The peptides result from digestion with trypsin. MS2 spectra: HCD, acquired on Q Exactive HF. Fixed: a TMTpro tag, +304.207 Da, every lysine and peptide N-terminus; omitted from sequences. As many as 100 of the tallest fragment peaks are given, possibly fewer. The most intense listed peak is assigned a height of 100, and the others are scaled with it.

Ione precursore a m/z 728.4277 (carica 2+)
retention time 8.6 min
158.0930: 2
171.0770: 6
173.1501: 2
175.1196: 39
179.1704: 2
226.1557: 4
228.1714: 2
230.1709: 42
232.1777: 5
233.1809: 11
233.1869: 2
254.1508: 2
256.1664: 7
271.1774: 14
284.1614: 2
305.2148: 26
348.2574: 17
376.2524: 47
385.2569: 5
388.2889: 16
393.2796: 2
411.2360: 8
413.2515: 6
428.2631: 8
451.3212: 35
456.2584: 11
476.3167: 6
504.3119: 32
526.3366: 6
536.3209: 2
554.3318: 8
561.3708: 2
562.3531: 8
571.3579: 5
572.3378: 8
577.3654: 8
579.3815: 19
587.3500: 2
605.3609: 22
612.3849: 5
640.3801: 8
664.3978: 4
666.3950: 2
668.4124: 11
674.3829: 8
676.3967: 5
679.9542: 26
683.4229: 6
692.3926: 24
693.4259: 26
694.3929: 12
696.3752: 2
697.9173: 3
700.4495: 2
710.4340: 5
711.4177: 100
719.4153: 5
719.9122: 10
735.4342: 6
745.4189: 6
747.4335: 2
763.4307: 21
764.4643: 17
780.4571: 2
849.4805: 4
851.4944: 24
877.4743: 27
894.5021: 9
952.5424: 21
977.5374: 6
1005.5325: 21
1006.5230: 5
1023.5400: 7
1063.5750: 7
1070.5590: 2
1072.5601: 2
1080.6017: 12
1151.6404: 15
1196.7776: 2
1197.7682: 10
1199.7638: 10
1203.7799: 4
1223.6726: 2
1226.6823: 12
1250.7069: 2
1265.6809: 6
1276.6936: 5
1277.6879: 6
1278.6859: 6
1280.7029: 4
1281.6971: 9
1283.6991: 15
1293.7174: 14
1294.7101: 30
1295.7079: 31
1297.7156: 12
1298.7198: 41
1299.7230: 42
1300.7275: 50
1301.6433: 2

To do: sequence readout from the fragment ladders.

The 2+ precursor at m/z 728.4277 corresponds to a neutral mass of 1454.841 Da.

From a start of water plus a proton (19.018), the y ions read from the C-terminal end:
y1 451.3212: +432.3034 = K(+304.21)
y2 579.3815: +128.0603 = Q
y3 693.4259: +114.0444 = N
y4 764.4643: +71.0384 = A
y5 851.4944: +87.0301 = S
y6 952.5424: +101.0480 = T
y7 1080.6017: +128.0593 = Q
Subtracting the last y ion from MH+: 375.25 = A with the terminal +304.21

We read the b series from the N-terminus, starting from a proton (1.007):
b1 376.2524: +375.2451 = A with the terminal +304.21
b2 504.3119: +128.0595 = Q
b3 605.3609: +101.0490 = T
b4 692.3926: +87.0317 = S
b5 763.4307: +71.0381 = A
b6 877.4743: +114.0436 = N
b7 1005.5325: +128.0582 = Q
MH+ - H2O - last b ion: 432.31 = K(+304.21)

matched_peptide = AQTSANQK; calculated_mass = 1454.834 Da.

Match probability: 0.99
Fragment ions: 376.2524 = b1 | 451.3212 = y1 | 504.3119 = b2 | 877.4743 = b6 | 693.4259 = y3 | 305.2148 = cleaved tag | 851.4944 = y5 | 692.3926 = b4 | 605.3609 = b3 | 952.5424 = y6 | 1005.5325 = b7 | 763.4307 = b5 | 579.3815 = y2 | 348.2574 = a1 | 764.4643 = y4 | 1080.6017 = y7 | 719.9122 = precursor-NH3(2+) | 674.3829 = b4-H2O | 562.3531 = y2-NH3 | 577.3654 = a3 | 1063.5750 = y7-NH3 | 735.4342 = a5 | 476.3167 = a2 | 977.5374 = a7 | 745.4189 = b5-H2O | 676.3967 = y3-NH3 | 719.4153 = precursor-H2O(2+) | 664.3978 = a4 | 849.4805 = a6 | 587.3500 = b3-H2O | 561.3708 = y2-H2O | 747.4335 = y4-NH3